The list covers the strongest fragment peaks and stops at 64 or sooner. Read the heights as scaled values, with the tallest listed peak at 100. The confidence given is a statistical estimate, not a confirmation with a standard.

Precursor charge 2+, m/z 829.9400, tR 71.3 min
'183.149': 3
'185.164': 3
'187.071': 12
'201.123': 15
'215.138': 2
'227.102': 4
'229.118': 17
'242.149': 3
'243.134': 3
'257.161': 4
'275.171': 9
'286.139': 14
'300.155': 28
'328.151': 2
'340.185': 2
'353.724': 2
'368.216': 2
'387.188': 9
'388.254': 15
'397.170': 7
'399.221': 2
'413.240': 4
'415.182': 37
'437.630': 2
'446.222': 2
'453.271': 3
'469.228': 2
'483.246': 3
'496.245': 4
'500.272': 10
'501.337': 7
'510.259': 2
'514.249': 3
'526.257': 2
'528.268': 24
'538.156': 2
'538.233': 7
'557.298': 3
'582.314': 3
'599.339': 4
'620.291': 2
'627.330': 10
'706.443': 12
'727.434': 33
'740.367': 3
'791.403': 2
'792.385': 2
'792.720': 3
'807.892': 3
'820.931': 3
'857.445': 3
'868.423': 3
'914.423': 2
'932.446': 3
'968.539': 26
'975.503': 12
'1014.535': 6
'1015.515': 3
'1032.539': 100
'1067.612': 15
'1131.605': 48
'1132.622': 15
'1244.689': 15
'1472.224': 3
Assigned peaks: 275.17 (y2 +QK) | 388.25 (y3 +I) | 501.34 (y4 +I) | 727.43 (y6 +PE) | 1032.54 (y9 +GM(+15.99)T) | 1131.61 (y10 +V) | 1244.69 (y11 +L) | 229.12 (b2 +DL) | 286.14 (b3 +G) | 415.18 (b4 +E) | 528.27 (b5 +L) | 627.33 (b6 +V) | 932.45 (b9 +GM(+15.99)T) | 257.16 (y2-H2O) | 968.54 (y9-CH4SO) | 1014.54 (y9-H2O) | 1015.52 (y9-NH3) | 1067.61 (y10-CH4SO) | 557.30 (y10-H2O^2) | 397.17 (b4-H2O) | 510.26 (b5-H2O) | 914.42 (b9-H2O) | 201.12 (a2) | 387.19 (a4) | 500.27 (a5) | 599.34 (a6) | 820.93 (precursor-H2O^2) | 187.07 (internal GE) | 215.14 (internal EL-CO) | 227.10 (internal PE) | 242.15 (internal IQ) | 243.13 (internal EL) | 300.16 (internal LGE) | 328.15 (internal TPE) | 340.19 (internal PEI) | 399.22 (internal GELV) | 413.24 (internal LGEL) | 453.27 (internal PEII)
First choice: DLGELVGM(+15.99)TPEIIQK
Assignment confidence: 99%
PTMs: oxidation on M8
Calculated monoisotopic mass: 1657.8597 Da
Protein match: Pre-mRNA-processing factor 19 (PRPF19, Q9UMS4)
Location: 161-175

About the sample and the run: The specimen is from Homo sapiens. Sample conditions: material: exosomes (extracellular vesicles) from AML blasts; clinical group: acute myeloid leukemia; method: LC-MS/MS, Q Exactive. Fragmentation by HCD.